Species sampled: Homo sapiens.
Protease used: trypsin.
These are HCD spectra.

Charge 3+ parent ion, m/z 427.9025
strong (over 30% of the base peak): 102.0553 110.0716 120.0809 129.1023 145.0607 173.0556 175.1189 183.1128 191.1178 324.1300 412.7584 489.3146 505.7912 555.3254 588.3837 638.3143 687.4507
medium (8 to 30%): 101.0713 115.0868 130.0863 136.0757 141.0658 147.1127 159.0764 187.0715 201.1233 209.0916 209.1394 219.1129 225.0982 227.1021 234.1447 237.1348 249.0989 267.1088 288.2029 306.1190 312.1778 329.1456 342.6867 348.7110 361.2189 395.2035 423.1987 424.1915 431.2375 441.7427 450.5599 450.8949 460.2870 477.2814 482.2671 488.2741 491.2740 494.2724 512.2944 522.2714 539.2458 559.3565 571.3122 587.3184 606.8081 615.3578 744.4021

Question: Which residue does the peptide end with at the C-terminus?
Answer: It is lysine (K).

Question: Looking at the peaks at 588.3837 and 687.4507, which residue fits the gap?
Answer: gap=99.0670; residue=valine (V); residue mass=99.0684

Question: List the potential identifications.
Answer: (carb)-EVGEHVVSVRK [secure]

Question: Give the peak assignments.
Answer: 147.1127: y1+ +K, 489.3146: y4+ +SVR, 588.3837: y5+ +V, 687.4507: y6+ +V, 412.7584: y7++ +H, 477.2814: y8++ +E, 505.7912: y9++ +G, 555.3254: y10++ +V, 173.0556: b1+ +(carb)-E, 329.1456: b3+ +VG, 129.1023: y1-H2O+, 130.0863: y1-NH3+, 145.0607: a1+, 159.0764: internal-GE-CO, 187.0715: internal-GE, 209.1394: internal-HV-CO, 237.1348: internal-HV, 249.0989: internal-EH-H2O, 267.1088: internal-EH, 306.1190: internal-GEH-H2O, 324.1300: internal-GEH, 423.1987: internal-VGEH, 102.0553: imm(E), 110.0716: imm(H)

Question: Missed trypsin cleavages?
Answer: 1; cleavage was missed after R10.